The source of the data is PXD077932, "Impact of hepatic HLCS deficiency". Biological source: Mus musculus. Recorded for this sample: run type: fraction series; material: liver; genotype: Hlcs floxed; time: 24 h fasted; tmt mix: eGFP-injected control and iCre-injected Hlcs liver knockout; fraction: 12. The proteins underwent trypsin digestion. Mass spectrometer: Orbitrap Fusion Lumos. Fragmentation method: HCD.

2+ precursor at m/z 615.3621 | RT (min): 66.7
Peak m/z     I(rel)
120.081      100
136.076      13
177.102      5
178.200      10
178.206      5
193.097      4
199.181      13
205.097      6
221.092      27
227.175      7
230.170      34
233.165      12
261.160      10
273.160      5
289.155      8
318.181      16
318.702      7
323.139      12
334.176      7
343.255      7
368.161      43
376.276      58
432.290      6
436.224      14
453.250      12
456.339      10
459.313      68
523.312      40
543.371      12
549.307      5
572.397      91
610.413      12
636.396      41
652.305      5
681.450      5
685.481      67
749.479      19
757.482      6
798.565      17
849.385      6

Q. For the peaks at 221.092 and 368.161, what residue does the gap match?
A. Delta = 147.069; match: phenylalanine (F) (residue mass 147.068).

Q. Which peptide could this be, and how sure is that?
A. YGFLLLM[+15.9949]K[+229.1629]
Estimated probability: 99%

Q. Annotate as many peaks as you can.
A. 120.081 [imm(F)]; 136.076 [imm(Y)]; 177.102 [int. GF-CO]; 193.097 [a(2)]; 199.181 [int. LL-CO]; 205.097 [int. GF]; 221.092 [b(2)]; 227.175 [int. LL]; 230.170 [whole tag]; 233.165 [int. FL-CO]; 261.160 [int. FL]; 318.181 [int. GFL]; 368.161 [b(3)]; 376.276 [y(1)]; 459.313 [y(2)-CH4SO]; 523.312 [y(2)]; 572.397 [y(3)-CH4SO]; 636.396 [y(3)]; 685.481 [y(4)-CH4SO]; 749.479 [y(4)]; 798.565 [y(5)-CH4SO]

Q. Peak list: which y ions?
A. y1, y2, y3 and y4.